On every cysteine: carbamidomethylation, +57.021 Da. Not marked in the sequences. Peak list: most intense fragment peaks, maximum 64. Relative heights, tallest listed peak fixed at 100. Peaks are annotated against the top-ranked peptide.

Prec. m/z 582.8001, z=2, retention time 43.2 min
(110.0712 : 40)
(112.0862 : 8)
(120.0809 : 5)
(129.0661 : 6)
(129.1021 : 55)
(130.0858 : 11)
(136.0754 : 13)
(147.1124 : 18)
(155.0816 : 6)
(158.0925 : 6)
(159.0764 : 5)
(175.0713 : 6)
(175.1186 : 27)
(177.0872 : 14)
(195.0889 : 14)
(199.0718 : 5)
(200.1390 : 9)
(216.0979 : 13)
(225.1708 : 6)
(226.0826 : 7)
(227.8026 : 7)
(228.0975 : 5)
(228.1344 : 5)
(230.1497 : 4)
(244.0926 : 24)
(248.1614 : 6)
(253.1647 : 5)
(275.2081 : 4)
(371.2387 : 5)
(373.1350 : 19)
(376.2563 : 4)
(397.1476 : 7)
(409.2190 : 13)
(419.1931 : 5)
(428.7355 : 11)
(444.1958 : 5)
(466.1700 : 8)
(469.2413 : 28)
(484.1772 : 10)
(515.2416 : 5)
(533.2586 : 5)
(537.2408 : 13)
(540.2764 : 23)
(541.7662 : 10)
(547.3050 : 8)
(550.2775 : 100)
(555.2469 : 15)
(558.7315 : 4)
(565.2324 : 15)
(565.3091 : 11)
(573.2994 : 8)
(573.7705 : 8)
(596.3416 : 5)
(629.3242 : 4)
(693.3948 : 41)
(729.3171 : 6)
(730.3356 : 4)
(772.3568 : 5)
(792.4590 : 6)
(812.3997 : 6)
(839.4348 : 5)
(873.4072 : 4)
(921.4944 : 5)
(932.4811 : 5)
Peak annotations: 147.1124 y1; 275.2081 y2; 376.2563 y3; 596.3416 y5; 693.3948 y6; 792.4590 y7; 921.4944 y8; 244.0926 b2; 373.1350 b3; 129.1021 y1-H2O; 130.0858 y1-NH3; 226.0826 b2-H2O; 216.0979 a2; 419.1931 int(PGYT); 136.0754 Imm-Y
Call: NEEVPGYTKK, probability 0.99
Molecular formula: C51H81N13O18; Theoretical neutral mass: 1163.5823 Da; Matched intensity: 30%; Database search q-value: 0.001; Precursor neutral mass: 1163.586 Da; Order not shown by the fragments: N1-E2, G6-Y7

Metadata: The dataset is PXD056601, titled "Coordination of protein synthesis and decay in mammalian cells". Organism: Mus musculus. Digestion of the proteins employed trypsin. Note that the data were acquired on Orbitrap Exploris 480 with HCD fragmentation.